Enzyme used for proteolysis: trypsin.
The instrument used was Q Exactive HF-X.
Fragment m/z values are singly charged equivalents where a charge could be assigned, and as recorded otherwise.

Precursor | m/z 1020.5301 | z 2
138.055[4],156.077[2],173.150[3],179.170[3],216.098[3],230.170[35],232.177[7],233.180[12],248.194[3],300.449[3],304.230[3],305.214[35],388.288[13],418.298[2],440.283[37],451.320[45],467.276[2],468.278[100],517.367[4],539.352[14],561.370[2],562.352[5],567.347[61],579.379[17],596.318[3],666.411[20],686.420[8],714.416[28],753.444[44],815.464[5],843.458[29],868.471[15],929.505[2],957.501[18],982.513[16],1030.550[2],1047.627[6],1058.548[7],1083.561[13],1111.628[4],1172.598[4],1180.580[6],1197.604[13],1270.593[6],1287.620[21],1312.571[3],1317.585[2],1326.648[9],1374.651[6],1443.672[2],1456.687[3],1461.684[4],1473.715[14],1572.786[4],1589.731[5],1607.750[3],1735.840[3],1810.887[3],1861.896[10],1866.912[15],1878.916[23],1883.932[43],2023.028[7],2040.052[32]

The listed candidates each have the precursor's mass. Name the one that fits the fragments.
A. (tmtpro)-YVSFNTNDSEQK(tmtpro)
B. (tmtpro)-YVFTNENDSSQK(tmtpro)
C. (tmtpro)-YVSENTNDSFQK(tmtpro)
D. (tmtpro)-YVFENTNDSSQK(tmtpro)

D
The counts of b and y ions that match are 8 for A, 20 for B, 8 for C and 22 for D.

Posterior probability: 99%
Peaks accounted for:
internal NT 216.098
whole tag 305.214
a1 440.283
y1 451.320
b1 468.278
a2 539.352
y2-H2O 561.370
y2-NH3 562.352
b2 567.347
y2 579.379
y3 666.411
a3 686.420
b3 714.416
y4 753.444
a4 815.464
b4 843.458
y5 868.471
a5 929.505
b5 957.501
y6 982.513
a6 1030.550
b6 1058.548
y7 1083.561
b7 1172.598
y8-NH3 1180.580
y8 1197.604
b8-NH3 1270.593
b8 1287.620
y9 1326.648
b9 1374.651
b10-H2O 1443.672
y10-NH3 1456.687
b10 1461.684
y10 1473.715
y11 1572.786
b11 1589.731
p 2040.052